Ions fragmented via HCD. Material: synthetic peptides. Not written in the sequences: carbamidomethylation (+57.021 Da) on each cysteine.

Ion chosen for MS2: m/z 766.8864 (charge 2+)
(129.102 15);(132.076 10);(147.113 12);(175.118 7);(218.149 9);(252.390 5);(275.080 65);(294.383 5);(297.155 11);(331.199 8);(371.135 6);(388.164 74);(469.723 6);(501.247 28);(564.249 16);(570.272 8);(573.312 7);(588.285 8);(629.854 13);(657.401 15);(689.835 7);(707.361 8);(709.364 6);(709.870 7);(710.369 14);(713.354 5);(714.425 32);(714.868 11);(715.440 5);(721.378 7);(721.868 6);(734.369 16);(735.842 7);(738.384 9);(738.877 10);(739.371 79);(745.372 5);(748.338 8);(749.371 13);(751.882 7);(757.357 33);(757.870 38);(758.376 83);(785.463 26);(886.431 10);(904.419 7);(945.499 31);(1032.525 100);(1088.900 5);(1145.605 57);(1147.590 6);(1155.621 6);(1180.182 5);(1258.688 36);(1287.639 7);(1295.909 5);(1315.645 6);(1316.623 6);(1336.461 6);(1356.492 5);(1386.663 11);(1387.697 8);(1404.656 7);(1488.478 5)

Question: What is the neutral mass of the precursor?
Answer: 1531.758 Da, which is the difference m/z − 1.00728 multiplied by 2.

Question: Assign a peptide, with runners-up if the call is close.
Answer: NCLLSCAGPSRVAK
Conf.: 0.99
Next best: -

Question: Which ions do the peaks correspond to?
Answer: 147.113 y1 | 218.149 y2 | 657.401 y6 | 714.425 y7 | 785.463 y8 | 945.499 y9 | 1032.525 y10 | 1145.605 y11 | 573.312 y11++ | 1258.688 y12 | 629.854 y12++ | 709.870 y13++ | 275.080 b2 | 388.164 b3 | 501.247 b4 | 588.285 b5 | 1315.645 b12 | 1386.663 b13 | 129.102 y1-H2O | 371.135 b3-NH3 | 570.272 b5-H2O | 757.870 prec-H2O++ | 758.376 prec-NH3++